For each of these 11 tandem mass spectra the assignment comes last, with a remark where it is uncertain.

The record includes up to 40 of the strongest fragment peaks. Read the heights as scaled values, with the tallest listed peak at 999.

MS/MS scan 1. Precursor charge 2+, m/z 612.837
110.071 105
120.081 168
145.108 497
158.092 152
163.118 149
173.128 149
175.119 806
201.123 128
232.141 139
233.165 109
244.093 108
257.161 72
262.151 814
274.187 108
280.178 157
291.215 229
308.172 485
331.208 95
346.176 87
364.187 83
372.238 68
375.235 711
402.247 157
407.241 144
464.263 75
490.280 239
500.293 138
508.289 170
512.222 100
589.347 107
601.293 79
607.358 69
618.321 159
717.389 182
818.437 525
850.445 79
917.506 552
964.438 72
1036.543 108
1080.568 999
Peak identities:
175.119 → y1
375.235 → y3
917.506 → y8
818.437 → y7
145.108 → tag ion
308.172 → b1
490.280 → b3-H2O
717.389 → y6
508.289 → b3
618.321 → y5
280.178 → a1
158.092 → y1-NH3
173.128 → internal VT-CO
407.241 → b2
201.123 → internal VT
244.093 → internal QN[Deamidated]
274.187 → y2
589.347 → b4-H2O
601.293 → y5-NH3
850.445 → b6
257.161 → y2-NH3
607.358 → b4
Proposed sequence: [iTRAQ4plex]-YVTVQN[Deamidated]TVR (0.99)

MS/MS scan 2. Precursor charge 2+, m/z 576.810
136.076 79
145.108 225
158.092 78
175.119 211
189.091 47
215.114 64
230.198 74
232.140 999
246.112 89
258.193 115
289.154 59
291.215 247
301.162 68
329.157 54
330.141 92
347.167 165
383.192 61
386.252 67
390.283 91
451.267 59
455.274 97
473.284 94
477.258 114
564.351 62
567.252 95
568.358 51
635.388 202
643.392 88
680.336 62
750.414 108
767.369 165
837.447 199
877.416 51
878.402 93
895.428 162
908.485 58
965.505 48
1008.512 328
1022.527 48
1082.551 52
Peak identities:
232.140 → y2
145.108 → tag ion
175.119 → y1
347.167 → y3
767.369 → y7
895.428 → y8
258.193 → b1
455.274 → b3-H2O
567.252 → y5
473.284 → b3
878.402 → y8-NH3
330.141 → y3-NH3
643.392 → b5
136.076 → immonium Y
158.092 → y1-NH3
230.198 → a1
386.252 → b2
215.114 → y2-NH3
680.336 → y6
329.157 → y3-H2O
877.416 → y8-H2O
568.358 → b4-H2O
Proposed sequence: [iTRAQ4plex]-LQSLGYN[Deamidated]GR (0.99)

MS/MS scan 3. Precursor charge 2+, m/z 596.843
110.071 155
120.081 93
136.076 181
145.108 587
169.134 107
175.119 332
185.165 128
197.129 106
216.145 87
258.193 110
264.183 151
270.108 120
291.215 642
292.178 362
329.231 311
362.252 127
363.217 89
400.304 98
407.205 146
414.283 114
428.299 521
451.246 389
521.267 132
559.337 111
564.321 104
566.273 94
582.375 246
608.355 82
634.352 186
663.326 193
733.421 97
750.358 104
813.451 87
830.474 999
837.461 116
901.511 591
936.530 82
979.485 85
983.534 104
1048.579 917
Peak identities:
901.511 → y9
145.108 → tag ion
292.178 → b1
175.119 → y1
634.352 → y6
264.183 → a1
521.267 → y5
559.337 → b4
733.421 → y7
120.081 → immonium F
363.217 → b2
813.451 → y8-NH3
Proposed sequence: [iTRAQ4plex]-FAPVLSATSR (0.99)

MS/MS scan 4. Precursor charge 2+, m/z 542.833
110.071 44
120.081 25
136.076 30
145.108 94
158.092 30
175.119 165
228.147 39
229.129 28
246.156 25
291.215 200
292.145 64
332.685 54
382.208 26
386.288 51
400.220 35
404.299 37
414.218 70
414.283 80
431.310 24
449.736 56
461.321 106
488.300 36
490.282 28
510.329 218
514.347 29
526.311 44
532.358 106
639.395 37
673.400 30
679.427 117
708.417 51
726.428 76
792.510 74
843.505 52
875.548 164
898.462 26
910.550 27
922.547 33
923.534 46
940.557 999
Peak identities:
175.119 → y1
145.108 → tag ion
726.428 → b6
843.505 → y8
708.417 → b6-H2O
526.311 → b4
228.147 → y2-H2O
639.395 → b5
673.400 → y6
158.092 → y1-NH3
229.129 → y2-NH3
910.550 → b8
246.156 → y2
Proposed sequence: [iTRAQ4plex]-PGLNLSIAR (0.99)

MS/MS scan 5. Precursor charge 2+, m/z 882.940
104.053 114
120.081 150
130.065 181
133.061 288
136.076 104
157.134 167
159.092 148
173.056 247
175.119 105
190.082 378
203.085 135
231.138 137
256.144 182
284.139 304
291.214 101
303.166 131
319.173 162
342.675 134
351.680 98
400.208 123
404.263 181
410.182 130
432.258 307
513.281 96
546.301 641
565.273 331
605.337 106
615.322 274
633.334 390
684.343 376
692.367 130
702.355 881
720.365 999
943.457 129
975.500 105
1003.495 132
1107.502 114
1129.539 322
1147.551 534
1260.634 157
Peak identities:
720.365 → b6
702.355 → b6-H2O
546.301 → b4
1147.551 → b10
633.334 → b5
190.082 → y2
1129.539 → b10-H2O
432.258 → b3
284.139 → internal PW
133.061 → y1
615.322 → b5-H2O
173.056 → y2-NH3
256.144 → internal PW-CO
404.263 → a3
319.173 → b2
1260.634 → b11
159.092 → immonium W
203.085 → internal MA
1003.495 → b8
303.166 → y3
692.367 → a6
104.053 → immonium M
605.337 → a5
975.500 → a8
Proposed sequence: [iTRAQ4plex]-SSLNSSPWSGLMALGN (0.99)

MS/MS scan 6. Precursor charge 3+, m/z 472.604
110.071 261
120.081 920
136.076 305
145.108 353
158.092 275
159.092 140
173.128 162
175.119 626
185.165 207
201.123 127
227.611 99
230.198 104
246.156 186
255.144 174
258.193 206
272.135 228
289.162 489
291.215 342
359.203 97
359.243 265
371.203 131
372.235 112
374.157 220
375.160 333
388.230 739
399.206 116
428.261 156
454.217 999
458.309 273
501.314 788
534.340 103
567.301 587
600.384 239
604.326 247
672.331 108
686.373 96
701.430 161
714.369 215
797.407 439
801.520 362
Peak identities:
454.217 → b3
120.081 → immonium F
501.314 → y5
388.230 → y4
175.119 → y1
567.301 → b4
289.162 → y3
797.407 → b6-H2O
145.108 → tag ion
158.092 → y1-NH3
110.071 → immonium H
600.384 → y6
272.135 → y3-NH3
714.369 → b5
173.128 → internal TV-CO
701.430 → y7
371.203 → y4-NH3
201.123 → internal TV
399.206 → b6-H2O^2
227.611 → b3^2
686.373 → a5
Proposed sequence: [iTRAQ4plex]-HGDIFTVLVGGR selected as M+1 (0.99)

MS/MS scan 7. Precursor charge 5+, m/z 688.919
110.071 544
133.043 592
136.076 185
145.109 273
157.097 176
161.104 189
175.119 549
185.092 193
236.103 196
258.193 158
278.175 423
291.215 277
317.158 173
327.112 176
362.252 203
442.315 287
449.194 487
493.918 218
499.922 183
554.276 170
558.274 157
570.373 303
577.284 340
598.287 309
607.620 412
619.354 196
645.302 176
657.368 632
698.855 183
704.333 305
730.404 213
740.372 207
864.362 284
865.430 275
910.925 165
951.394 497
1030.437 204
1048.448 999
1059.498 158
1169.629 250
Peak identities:
1048.448 → y9
133.043 → immonium C(cam)
175.119 → y1
110.071 → immonium H
951.394 → y8
607.620 → b14^3
704.333 → y6
570.373 → b4
442.315 → b3
864.362 → y7
145.109 → tag ion
730.404 → b5
740.372 → b12-H2O^2
1030.437 → y9-H2O
185.092 → internal PS
136.076 → immonium Y
698.855 → b11^2
499.922 → b12^3
157.097 → internal PS-CO
554.276 → b13^3
910.925 → b14^2
258.193 → b1
Proposed sequence: [iTRAQ4plex]-IALQC[Carbamidomethyl]PAHSHHTYC[Carbamidomethyl]LPSC[Carbamidomethyl]IPSC[Carbamidomethyl]SNVNDR selected as M+2 (0.99)

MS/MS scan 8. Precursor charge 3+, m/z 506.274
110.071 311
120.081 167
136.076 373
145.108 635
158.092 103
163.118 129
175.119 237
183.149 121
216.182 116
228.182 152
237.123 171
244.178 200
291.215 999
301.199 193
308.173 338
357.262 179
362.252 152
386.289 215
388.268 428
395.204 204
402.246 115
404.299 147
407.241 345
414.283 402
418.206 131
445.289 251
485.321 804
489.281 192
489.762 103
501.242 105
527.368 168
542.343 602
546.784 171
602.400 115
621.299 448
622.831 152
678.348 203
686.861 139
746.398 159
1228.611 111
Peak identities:
145.108 → tag ion
621.299 → y5
136.076 → immonium Y
175.119 → y1
395.204 → y3
120.081 → immonium F
622.831 → y9^2
158.092 → y1-NH3
Proposed sequence: [iTRAQ4plex]-QGFFK[iTRAQ4plex]PEYGR (0.65)

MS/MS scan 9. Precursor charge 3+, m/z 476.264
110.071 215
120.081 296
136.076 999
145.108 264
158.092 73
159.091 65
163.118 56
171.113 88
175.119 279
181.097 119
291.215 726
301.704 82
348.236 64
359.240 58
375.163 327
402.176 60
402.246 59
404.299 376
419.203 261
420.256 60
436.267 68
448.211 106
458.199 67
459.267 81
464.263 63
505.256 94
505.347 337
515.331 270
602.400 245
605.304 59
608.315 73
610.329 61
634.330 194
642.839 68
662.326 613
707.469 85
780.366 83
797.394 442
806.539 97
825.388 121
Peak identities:
136.076 → immonium Y
291.215 → y1
662.326 → b6
797.394 → a7
404.299 → y2
505.347 → y3
120.081 → immonium F
145.108 → tag ion
419.203 → b3
602.400 → y4
634.330 → a6
825.388 → b7
301.704 → y4^2
402.176 → b3-NH3
605.304 → b5
Proposed sequence: RFDVSGYPTLK[iTRAQ4plex] (0.99)

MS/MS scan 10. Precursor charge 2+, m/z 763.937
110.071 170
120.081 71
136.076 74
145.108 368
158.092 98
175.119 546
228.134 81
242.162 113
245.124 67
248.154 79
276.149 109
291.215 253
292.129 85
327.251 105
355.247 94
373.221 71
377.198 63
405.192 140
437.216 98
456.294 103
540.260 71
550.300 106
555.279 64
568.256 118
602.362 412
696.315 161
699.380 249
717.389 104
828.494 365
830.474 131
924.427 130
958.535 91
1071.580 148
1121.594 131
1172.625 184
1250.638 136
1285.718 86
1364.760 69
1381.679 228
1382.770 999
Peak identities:
175.119 → y1
145.108 → tag ion
828.494 → y8
699.380 → b6
1172.625 → y12
1071.580 → y11
242.162 → b1
327.251 → a2
456.294 → b3
158.092 → y1-NH3
355.247 → b2
1285.718 → y13
Proposed sequence: [iTRAQ4plex]-PLTGGEPVSLGSLR (0.85)

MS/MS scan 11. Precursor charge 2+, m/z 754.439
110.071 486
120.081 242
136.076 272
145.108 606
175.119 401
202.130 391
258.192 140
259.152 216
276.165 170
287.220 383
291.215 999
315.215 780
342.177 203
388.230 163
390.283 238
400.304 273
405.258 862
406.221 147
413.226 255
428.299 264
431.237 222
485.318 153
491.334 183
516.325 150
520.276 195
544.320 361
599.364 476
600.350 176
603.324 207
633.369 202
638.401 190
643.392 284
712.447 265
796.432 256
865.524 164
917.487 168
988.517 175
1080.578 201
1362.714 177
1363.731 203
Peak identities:
291.215 → y1
405.258 → y2
315.215 → b2
145.108 → tag ion
599.364 → b5
202.130 → b1
287.220 → a2
400.304 → a3
136.076 → immonium Y
712.447 → b6
428.299 → b3
796.432 → y5
633.369 → y4
1080.578 → y8
388.230 → y2-NH3
485.318 → b4
Proposed sequence: [iTRAQ4plex]-GLIGNLYLN[Deamidated]NK[iTRAQ4plex] (0.99)

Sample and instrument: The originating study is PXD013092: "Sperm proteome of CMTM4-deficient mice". Material from Mus musculus was analysed. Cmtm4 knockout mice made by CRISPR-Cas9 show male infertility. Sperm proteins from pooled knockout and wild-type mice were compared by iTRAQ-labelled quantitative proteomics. Enzyme used for proteolysis: trypsin. Spectra from Q Exactive.